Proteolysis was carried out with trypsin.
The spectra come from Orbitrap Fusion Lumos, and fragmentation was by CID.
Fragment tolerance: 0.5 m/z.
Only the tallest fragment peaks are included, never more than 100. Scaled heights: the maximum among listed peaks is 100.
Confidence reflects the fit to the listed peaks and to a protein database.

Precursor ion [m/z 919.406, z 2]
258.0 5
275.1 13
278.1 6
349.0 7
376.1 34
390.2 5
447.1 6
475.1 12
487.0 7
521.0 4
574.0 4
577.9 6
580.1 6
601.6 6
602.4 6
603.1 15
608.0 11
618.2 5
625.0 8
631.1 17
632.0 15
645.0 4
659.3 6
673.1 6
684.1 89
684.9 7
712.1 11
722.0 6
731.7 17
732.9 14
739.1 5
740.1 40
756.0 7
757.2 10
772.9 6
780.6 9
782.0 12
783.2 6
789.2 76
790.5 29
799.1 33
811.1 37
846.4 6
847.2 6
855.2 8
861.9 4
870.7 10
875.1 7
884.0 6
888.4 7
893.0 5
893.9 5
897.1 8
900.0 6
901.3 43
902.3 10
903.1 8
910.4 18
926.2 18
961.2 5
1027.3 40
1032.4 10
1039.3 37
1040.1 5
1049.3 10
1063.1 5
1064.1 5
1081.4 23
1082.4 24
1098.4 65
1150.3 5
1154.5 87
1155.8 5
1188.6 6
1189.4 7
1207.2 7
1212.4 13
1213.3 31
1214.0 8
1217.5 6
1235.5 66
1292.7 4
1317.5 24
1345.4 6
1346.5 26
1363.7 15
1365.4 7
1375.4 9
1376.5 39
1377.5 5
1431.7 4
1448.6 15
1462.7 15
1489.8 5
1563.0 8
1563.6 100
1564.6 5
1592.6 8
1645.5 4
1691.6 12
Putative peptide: PYDVQHADIDYMDQK (0.99)
Modifications: none
Elemental formula: C80H116N20O28S
Theoretical neutral mass: 1836.7989 Da
Share of listed intensity explained: 64%
Bonds covered: 14 of 14
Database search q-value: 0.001
Source protein: Sucrase-isomaltase, intestinal (Mgam, A0A571BF69)
Position in protein: 380-394
Specificity: one end was not made by the enzyme
Assignments: 258.0 [y2-NH3], 275.1 [y2], 376.1 [b3], 390.2 [y3], 447.1 [a4], 475.1 [b4], 521.0 [y4], 603.1 [b5], 618.2 [y10++], 684.1 [y5], 684.9 [y5 isotope], 712.1 [a6], 731.7 [y12++], 740.1 [b6], 783.2 [a7], 789.2 [y13++], 799.1 [y6], 811.1 [b7], 870.7 [y14++], 910.4 [p-H2O++], 926.2 [b8], 1027.3 [y8], 1039.3 [b9], 1040.1 [b9 isotope], 1081.4 [y9-NH3], 1098.4 [y9], 1154.5 [b10], 1217.5 [y10-H2O], 1235.5 [y10], 1317.5 [b11], 1345.4 [y11-H2O], 1346.5 [y11-NH3], 1363.7 [y11], 1448.6 [b12], 1462.7 [y12], 1563.6 [b13], 1564.6 [b13 isotope], 1691.6 [b14]